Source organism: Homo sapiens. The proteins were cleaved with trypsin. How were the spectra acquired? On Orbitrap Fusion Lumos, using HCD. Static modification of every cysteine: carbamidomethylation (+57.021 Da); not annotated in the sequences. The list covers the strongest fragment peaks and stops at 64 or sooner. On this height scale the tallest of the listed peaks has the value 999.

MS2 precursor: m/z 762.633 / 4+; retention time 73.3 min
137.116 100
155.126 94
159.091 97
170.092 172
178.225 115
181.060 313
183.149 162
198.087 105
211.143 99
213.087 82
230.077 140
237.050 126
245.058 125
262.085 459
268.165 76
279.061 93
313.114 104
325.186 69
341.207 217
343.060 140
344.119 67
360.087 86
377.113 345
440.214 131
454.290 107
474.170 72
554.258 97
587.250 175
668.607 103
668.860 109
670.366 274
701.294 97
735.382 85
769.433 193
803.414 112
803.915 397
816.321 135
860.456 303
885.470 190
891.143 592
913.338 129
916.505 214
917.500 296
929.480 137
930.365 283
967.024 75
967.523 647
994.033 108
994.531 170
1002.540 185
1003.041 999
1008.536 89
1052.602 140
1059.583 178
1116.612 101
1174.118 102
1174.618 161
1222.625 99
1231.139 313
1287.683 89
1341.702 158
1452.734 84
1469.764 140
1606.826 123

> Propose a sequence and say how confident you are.
NM[Oxidation]DPLNDNIATLLHQSSDK[Label:13C(6)15N(2)]FVSELWK[Label:13C(6)15N(2)] (99%)

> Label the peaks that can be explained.
- y17^2+, 1003.04
- y16^2+, 967.52
- y23^3+, 891.14
- b2, 262.09
- y13^2+, 803.92
- b3, 377.11
- y21^2+, 1231.14
- y14^2+, 860.46
- b8, 930.37
- y5, 670.37
- y2, 341.21
- y7, 916.51
- y6, 769.43
- y18^2+, 1059.58
- b5, 587.25
- y17-NH3^2+, 994.53
- int(PL-CO), 183.15
- y20^2+ iso1, 1174.62
- y11, 1341.70
- y12, 1469.76
- int(ND), 230.08
- y24^3+, 929.48
- b7, 816.32
- int(DPLN), 440.21
- b8-NH3, 913.34
- b2-NH3, 245.06
- y13, 1606.83
- y23^4+ iso1, 668.86
- y17-H2O^2+, 994.03
- y3, 454.29
- b2-CH4SO, 198.09
- b3-CH4SO, 313.11
- y23^4+, 668.61
- y20^2+, 1174.12
- y19^2+, 1116.61
- y1-H2O, 137.12
- int(PL), 211.14
- y21-NH3^2+, 1222.63
- int(PLNDN), 554.26
- immonium W, 159.09
- b6, 701.29
- y1, 155.13
- y22^2+, 1287.68
- b3-NH3, 360.09
- y12^2+, 735.38
- y12-NH3, 1452.73
- int(DP), 213.09
- b4, 474.17
- int(PLN), 325.19
- int(NDN), 344.12